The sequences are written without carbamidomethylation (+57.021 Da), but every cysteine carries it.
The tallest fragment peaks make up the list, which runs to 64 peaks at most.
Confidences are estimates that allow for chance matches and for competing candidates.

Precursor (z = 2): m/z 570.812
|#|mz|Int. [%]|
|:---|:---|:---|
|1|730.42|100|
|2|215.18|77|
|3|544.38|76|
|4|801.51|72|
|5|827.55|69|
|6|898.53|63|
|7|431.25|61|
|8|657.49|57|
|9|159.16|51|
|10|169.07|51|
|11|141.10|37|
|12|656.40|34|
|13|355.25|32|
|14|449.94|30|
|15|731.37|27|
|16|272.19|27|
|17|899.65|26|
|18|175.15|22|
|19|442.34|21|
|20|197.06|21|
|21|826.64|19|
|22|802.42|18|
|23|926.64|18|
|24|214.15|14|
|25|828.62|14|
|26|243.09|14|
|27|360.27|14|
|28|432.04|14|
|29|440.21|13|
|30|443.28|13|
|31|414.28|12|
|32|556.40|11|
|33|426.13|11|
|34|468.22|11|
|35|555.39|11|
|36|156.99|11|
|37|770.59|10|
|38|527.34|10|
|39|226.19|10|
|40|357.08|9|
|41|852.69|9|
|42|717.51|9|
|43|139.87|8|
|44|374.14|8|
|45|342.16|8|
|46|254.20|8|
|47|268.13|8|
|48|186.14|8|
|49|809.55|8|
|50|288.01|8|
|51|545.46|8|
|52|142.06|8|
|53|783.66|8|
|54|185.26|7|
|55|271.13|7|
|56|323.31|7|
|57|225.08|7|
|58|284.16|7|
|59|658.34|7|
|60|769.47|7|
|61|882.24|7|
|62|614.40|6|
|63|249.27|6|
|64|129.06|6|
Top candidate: ELPAWLAANR, near certain, 99%
Modified residues: none; Chemical formula: C52H81N15O14; Calculated mass: 1139.6087 Da; Matched intensity: 52%; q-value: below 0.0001; Neutral mass: 1139.609 Da
Peak annotations: y1 +R = 175.15, y3 +AN = 360.27, y4 +A = 431.25, y5 +L = 544.38, y6 +W = 730.42, y7 +A = 801.51, y8 +P = 898.53, y8++ = 449.94, b2 +EL = 243.09, y2-H2O = 271.13, y2-NH3 = 272.19, y3-H2O = 342.16, y4-NH3 = 414.28, y5-NH3 = 527.34, b2-H2O = 225.08, a2 = 215.18, imm W = 159.16, y5 M+1 = 545.46, y6 M+1 = 731.37, y7 M+1 = 802.42, y8 M+1 = 899.65

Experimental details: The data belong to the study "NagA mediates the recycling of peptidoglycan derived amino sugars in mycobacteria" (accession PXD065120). The biological material was derived from Mycolicibacterium smegmatis. The peptides come from proteins digested with trypsin. Instrument | Orbitrap Fusion. The fragment scans are low resolution (about ±0.5 m/z).